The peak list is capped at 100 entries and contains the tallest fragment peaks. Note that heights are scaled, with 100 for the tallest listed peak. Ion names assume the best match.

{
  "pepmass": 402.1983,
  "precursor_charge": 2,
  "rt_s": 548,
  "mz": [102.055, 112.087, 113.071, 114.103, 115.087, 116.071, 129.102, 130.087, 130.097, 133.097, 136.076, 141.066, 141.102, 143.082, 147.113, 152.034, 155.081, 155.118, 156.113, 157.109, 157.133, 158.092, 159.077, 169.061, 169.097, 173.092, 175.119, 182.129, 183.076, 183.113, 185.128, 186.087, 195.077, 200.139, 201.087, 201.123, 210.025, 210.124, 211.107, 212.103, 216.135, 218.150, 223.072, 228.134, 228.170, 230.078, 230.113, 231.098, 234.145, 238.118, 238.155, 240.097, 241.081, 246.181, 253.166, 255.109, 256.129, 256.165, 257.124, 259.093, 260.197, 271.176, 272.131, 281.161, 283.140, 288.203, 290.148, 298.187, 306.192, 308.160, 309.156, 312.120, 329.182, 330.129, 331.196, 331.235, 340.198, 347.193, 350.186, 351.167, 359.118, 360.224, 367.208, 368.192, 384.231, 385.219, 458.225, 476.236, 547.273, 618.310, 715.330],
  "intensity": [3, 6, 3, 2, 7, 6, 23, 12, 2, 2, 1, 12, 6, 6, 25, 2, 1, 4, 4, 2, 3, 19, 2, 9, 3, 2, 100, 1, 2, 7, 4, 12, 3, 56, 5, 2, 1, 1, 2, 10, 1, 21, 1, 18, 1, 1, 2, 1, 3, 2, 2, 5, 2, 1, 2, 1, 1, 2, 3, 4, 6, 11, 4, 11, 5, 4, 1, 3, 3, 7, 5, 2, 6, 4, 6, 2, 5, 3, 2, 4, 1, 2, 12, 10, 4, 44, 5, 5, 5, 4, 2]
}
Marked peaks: 147.11 y1 +K, 218.15 y2 +A, 347.19 y3 +E, 476.24 y4 +E, 547.27 y5 +A, 618.31 y6 +A, 186.09 b2 +AN, 257.12 b3 +A, 129.10 y1-H2O, 130.09 y1-NH3, 200.14 y2-H2O, 201.12 y2-NH3, 329.18 y3-H2O, 458.23 y4-H2O, 715.33 y7-NH3, 169.06 b2-NH3, 240.10 b3-NH3, 158.09 a2, 312.12 int. AEE-H2O, 330.13 int. AEE, 102.06 imm E
Likeliest peptide: ANAAEEAK
Posterior probability: 99%
Chemical formula: C32H54N10O14
Monoisotopic mass: 802.3821 Da
Mass error: -0.1 ppm
Explained intensity: 36%
Cleavages seen: 6 of 7
Protein: Acetyl-CoA carboxylase, isoform A (Acc, A1Z784)
Protein positions: 1419-1426
Protein's organism: Drosophila melanogaster
Observed mass: 802.382 Da
Residues whose order the peaks leave open: A1-N2

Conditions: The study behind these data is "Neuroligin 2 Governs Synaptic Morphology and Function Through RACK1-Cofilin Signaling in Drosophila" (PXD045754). Source species: Drosophila melanogaster. Recorded for this sample: extract: affinity pull-down. The peptides result from digestion with trypsin. Instrument and fragmentation method: Q Exactive, HCD.